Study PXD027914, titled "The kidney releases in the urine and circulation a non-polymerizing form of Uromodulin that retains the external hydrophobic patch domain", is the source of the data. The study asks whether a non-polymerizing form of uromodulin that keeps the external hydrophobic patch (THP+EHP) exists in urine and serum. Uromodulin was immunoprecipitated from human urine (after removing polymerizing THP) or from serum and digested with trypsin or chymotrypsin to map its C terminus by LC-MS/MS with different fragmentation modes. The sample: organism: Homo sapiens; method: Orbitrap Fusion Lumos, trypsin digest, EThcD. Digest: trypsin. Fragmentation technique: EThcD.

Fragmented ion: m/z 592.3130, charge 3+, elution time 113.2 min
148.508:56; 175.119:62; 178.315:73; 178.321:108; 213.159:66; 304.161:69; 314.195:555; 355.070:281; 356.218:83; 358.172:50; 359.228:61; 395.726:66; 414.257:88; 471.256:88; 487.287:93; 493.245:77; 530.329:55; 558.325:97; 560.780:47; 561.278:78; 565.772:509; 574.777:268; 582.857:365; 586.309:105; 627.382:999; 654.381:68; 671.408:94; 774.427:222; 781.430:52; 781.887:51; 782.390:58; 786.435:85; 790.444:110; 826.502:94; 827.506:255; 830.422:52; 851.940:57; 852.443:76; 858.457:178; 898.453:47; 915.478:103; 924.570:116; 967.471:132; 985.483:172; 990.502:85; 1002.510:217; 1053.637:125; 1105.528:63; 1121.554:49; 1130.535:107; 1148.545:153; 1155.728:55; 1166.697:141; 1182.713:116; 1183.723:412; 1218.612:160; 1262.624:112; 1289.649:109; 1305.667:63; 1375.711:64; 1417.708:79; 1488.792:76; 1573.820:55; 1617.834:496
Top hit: VLEQALDESYPLLER
ID confidence: 99%
PTMs: none
Theoretical neutral mass: 1773.9149 Da
Bonds covered: 14 of 14
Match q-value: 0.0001
Order not fixed by the main ion series: none
Peak labels:
y1: 175.119
b2: 213.159
y2: 304.161
y5^2: 314.195
internal LLE: 356.218
c3: 359.228
y6^2: 395.726
c4: 487.287
y4: 530.329
c5: 558.325
y9^2: 561.278
p-H2O^3: 586.309
y5: 627.382
b6: 654.381
c6: 671.408
z6: 774.427
y13^2: 781.887
y13^2 M+1: 782.390
c7: 786.435
y6: 790.444
z14^2: 830.422
b8: 898.453
c8: 915.478
b9-H2O: 967.471
b9: 985.483
z8: 990.502
c9: 1002.510
z9: 1105.528
y9: 1121.554
b10-H2O: 1130.535
b10: 1148.545
z10: 1218.612
c11: 1262.624
z11: 1289.649
y11: 1305.667
c12: 1375.711
z12: 1417.708
c13: 1488.792
c14: 1617.834